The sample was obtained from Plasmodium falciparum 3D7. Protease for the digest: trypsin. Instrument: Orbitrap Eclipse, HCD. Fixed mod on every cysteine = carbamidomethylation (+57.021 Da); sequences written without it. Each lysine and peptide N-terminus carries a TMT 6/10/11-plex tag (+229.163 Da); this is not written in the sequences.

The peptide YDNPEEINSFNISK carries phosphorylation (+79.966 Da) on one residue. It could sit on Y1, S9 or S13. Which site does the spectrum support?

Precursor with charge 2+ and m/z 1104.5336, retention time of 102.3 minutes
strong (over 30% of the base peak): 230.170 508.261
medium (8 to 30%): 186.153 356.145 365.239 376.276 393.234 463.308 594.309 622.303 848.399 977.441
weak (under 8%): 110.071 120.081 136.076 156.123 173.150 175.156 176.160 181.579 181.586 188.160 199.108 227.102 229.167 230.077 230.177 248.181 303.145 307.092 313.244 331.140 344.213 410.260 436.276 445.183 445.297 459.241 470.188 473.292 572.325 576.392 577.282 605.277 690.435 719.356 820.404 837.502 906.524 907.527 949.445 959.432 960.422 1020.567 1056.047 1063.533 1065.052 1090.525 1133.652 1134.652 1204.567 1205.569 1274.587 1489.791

YDNPEEINS[+79.9663]FNISK, with S9 as the site. Agreement with y2 at 463.308, y3 at 576.392 and y4 at 690.435 is found for S9 but not for S13. Take b2 at 508.261, b3 at 622.303 and b6 at 977.441: this evidence fits S9 and not Y1.

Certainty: 99%
Identified fragments: F immonium = 120.081, Y immonium = 136.076, PE-CO internal = 199.108, PE internal = 227.102, DN internal = 230.077, cleaved tag = 230.170, PEE internal = 356.145, a1 = 365.239, y1 = 376.276, b1 = 393.234, y2-H2O = 445.297, y2 = 463.308, NPEE internal = 470.188, b2 = 508.261, y3 = 576.392, a3 = 594.309, b3-NH3 = 605.277, b3 = 622.303, y4 = 690.435, b4 = 719.356, a5 = 820.404, y5 = 837.502, b5 = 848.399, y6-H3PO4 = 906.524, y6-H3PO4 isotope = 907.527, a6 = 949.445, b6-H2O = 959.432, b6-NH3 = 960.422, b6 = 977.441, y7-H3PO4 = 1020.567, b7 = 1090.525, y8-H3PO4 = 1133.652, y8-H3PO4 isotope = 1134.652, b8 = 1204.567, b8 isotope = 1205.569